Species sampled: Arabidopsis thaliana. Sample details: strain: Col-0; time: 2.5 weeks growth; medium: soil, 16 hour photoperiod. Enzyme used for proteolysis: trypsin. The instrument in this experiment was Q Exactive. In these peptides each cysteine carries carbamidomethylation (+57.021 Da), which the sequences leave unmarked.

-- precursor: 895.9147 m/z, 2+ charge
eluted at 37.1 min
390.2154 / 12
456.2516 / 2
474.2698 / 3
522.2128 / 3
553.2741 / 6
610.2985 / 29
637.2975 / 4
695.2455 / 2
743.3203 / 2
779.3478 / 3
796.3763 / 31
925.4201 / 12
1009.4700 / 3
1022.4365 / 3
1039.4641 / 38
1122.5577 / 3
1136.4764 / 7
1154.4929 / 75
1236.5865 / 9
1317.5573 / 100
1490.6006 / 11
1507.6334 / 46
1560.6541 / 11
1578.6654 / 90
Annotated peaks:
y3	390.2154
y4	553.2741
y5	610.2985
y6	796.3763
y7	925.4201
y8	1039.4641
y9	1154.4929
y10	1317.5573
y11	1507.6334
y12	1578.6654
b4	474.2698
y6-NH3	779.3478
y8-NH3	1022.4365
y9-H2O	1136.4764
y11-NH3	1490.6006
y12-H2O	1560.6541
Best match: VIAW[+3.9949]YDNEWGYSQR - 90%
Modifications: oxidation to kynurenine on W4
Elemental formula: C82H111N21O25
Calculated mass: 1789.8060 Da
Matched intensity: 95%
Residues the ladder does not order: V1-I2, S12-R14